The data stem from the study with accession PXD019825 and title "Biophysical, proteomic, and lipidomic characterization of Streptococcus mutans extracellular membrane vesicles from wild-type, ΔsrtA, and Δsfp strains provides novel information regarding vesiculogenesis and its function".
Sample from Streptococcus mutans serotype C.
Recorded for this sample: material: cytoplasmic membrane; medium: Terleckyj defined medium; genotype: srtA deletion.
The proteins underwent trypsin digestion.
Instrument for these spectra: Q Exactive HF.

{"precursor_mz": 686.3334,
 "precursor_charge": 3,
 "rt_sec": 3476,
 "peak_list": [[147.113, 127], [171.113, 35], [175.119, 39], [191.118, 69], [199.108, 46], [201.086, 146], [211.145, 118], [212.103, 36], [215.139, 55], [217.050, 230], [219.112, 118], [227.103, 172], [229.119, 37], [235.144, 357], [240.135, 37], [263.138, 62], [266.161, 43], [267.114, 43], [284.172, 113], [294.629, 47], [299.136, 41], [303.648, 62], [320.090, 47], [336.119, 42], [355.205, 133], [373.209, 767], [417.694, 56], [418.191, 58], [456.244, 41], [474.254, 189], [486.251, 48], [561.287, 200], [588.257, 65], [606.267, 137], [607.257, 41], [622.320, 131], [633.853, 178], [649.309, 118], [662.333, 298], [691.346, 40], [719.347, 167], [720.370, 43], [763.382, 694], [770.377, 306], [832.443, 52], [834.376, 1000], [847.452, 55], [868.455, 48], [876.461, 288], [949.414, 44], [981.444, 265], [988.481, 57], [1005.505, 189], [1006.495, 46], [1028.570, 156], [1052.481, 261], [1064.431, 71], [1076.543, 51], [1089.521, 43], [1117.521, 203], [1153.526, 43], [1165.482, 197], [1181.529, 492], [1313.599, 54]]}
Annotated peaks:
  147.113 y1 +K
  373.209 y3 +PE
  474.254 y4 +T
  561.287 y5 +S
  662.333 y6 +T
  763.382 y7 +T
  876.461 y8 +I
  1005.505 y9 +E
  1076.543 y10 +A
  418.191 b3 +RNM[Oxidation]
  606.267 b5 +TS
  719.347 b6 +L
  834.376 b7 +D
  417.694 b7(2+)
  981.444 b8 +F
  1052.481 b9 +A
  1181.529 b10 +E
  456.244 y4-H2O
  229.119 y4-NH3(2+)
  988.481 y9-NH3
  201.086 b3-NH3(2+)
  588.257 b5-H2O
  294.629 b5-H2O(2+)
  770.377 b7-CH4SO
  1117.521 b10-CH4SO
  1153.526 a10
  171.113 internal-TP-CO
  191.118 internal-FA-CO
  199.108 internal-TP
  215.139 internal-IT
  219.112 internal-FA
  227.103 internal-PE
  336.119 internal-M[Oxidation]TS
Peptide call: RNM[Oxidation]TSLDFAEITTSTPEK [0.99]
PTMs: oxidation on M3; Chemical formula: C86H141N23O33S; Calculated mass: 2055.9783 Da; Mass error: +0.0 ppm; Cleavages seen: 13 of 17; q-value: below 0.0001; Source protein: Large ribosomal subunit protein uL2 (rplB, A0AAX1K108); Protein positions: 14-31; Protein's organism: Streptococcus mutans; Neutral mass: 2055.978 Da; Residues the ladder does not order: R1-M3, T4-S5, P16-E17